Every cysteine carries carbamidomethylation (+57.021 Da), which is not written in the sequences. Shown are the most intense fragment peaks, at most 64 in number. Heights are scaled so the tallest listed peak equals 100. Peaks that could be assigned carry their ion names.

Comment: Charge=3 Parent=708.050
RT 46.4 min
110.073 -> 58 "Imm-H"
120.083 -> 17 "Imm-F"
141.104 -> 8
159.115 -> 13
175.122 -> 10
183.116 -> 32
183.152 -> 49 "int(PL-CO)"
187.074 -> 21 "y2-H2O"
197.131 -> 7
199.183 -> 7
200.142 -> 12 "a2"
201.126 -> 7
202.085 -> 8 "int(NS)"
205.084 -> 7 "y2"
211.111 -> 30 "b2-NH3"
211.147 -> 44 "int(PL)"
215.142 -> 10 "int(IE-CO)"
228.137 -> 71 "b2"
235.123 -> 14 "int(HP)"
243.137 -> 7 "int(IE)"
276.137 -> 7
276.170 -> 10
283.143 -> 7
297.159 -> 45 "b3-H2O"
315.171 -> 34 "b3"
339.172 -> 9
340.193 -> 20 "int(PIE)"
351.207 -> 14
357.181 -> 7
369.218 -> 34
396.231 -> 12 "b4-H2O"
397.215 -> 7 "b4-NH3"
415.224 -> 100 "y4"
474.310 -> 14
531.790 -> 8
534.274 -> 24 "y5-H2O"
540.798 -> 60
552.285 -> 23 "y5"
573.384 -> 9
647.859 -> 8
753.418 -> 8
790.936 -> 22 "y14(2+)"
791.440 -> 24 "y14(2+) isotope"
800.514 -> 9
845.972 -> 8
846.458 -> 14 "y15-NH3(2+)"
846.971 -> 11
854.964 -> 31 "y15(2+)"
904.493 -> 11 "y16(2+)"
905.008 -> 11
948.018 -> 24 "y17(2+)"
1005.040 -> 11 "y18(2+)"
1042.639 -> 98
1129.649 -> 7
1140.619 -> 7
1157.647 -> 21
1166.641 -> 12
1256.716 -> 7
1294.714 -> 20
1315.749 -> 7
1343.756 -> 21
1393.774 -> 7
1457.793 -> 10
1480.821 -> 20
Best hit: LNSVQSSERPLFLVHPIEG (prob. 0.90)
PTMs: none | Molecular formula: C95H152N26O29 | Calculated mass: 2121.1219 Da | Bonds covered: 8 of 18 | Protein match: Fatty acid synthase (FASN, P49327) | Protein's organism: Homo sapiens

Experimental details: The biological source of the sample is Homo sapiens. Acquired with HCD fragmentation.